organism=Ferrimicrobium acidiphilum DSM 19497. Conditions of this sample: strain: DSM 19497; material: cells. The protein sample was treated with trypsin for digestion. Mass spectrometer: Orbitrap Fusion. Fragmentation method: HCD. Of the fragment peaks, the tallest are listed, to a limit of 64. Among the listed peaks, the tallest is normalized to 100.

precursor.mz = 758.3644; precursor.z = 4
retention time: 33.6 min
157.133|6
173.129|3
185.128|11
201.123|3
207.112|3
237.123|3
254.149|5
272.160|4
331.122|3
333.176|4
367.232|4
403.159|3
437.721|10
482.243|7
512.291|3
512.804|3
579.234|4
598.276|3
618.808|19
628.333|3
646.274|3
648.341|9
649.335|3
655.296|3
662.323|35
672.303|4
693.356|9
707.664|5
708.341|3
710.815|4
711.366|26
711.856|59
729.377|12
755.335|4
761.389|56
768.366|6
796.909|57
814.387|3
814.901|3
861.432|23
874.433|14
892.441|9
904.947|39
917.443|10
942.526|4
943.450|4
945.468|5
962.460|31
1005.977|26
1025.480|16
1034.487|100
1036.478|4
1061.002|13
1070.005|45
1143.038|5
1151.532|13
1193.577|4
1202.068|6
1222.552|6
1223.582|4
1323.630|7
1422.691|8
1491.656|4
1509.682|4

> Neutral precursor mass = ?
In daltons, 3029.428, from (m/z − 1.00728) × 4.

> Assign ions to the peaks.
333.18 = y3 +GEK, 648.34 = y6 +LAM, 917.44 = y9 +PGD, 618.81 = y11(2+) +YR, 1323.63 = y12 +S, 662.32 = y12(2+), 1422.69 = y13 +V, 711.86 = y13(2+), 761.39 = y14(2+) +V, 796.91 = y15(2+) +A, 861.43 = y16(2+) +E, 904.95 = y17(2+) +S, 962.46 = y18(2+) +D, 1005.98 = y19(2+) +S, 1034.49 = y20(2+) +G, 1070.01 = y21(2+) +A, 1151.53 = y22(2+) +Y, 1202.07 = y23(2+) +T, 185.13 = b2 +IA, 272.16 = b3 +S, 628.33 = b7, 729.38 = b8 +T, 892.44 = b9 +Y, 1222.55 = b13, 1509.68 = b16 +SEA, 1025.48 = y20-H2O(2+), 1061.00 = y21-H2O(2+), 1143.04 = y22-NH3(2+), 254.15 = b3-H2O, 367.23 = b4-H2O, 711.37 = b8-H2O, 874.43 = b9-H2O, 945.47 = b10-H2O, 1491.66 = b16-H2O, 157.13 = a2, 173.13 = internal-SI-CO, 201.12 = internal-SI, 331.12 = internal-AGSD

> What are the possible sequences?
IASIGN[Deamidated]ATYAGSDSEAVVSYRPGDLAMGEK (0.95)

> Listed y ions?
y3, y6, y9, y11, y12, y13, y14, y15, y16, y17, y18, y19, y20, y21, y22 and y23.

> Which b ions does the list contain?
b2, b3, b7, b8, b9, b13 and b16.

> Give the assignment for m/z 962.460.
The peak at m/z 962.460 is y18(2+): the last 18 residues (DSEAVVSYRPGDLAMGEK), charge 2+.